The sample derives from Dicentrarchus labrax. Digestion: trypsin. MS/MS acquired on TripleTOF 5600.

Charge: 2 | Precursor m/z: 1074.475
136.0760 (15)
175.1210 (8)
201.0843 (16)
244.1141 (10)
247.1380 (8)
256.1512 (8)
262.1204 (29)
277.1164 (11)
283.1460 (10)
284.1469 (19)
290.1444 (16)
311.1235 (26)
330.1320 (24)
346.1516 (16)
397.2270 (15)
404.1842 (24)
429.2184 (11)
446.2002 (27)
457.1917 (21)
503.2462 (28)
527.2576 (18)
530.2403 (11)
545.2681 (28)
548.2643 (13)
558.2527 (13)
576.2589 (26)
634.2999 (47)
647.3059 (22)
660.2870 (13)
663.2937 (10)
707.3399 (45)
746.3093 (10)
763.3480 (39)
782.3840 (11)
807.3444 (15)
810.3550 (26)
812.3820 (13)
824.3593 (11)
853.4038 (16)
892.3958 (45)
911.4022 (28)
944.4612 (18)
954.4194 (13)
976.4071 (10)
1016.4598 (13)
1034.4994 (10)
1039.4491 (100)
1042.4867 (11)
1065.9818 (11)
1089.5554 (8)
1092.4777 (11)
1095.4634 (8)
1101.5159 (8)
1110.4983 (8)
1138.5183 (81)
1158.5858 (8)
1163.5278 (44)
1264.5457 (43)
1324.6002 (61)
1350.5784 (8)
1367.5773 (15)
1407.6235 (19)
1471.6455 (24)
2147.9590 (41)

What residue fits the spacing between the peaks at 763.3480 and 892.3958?
The distance between the peaks is 129.0478, which fits the residue mass of glutamate (E), 129.0426.

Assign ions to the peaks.
175.12 (y1) | 262.12 (b2) | 277.12 (internal FE) | 290.14 (y2) | 404.18 (y3) | 446.20 (b4-18) | 545.27 (b5-18) | 634.30 (y5) | 660.29 (b6-17) | 746.31 (y6-17) | 763.35 (y6) | 807.34 (b7-17) | 824.36 (b7) | 892.40 (y7) | 1039.45 (y8) | 1042.49 (precursor-64^2) | 1065.98 (precursor-17^2) | 1092.48 (b9-17) | 1138.52 (y9) | 1324.60 (y10) | 1471.65 (y11) | 2147.96 (precursor)

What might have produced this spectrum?
FNTTVNM(+15.99)WVFEEMVNDR, 0.99

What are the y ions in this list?
y1, y2, y3, y5, y6, y7, y8, y9, y10 and y11.

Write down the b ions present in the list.
b2 and b7.

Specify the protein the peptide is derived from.
Glycerol-3-phosphate dehydrogenase [NAD(+)] (A0A8C4HID4), residues 40 to 56 (shared; other genes: 2).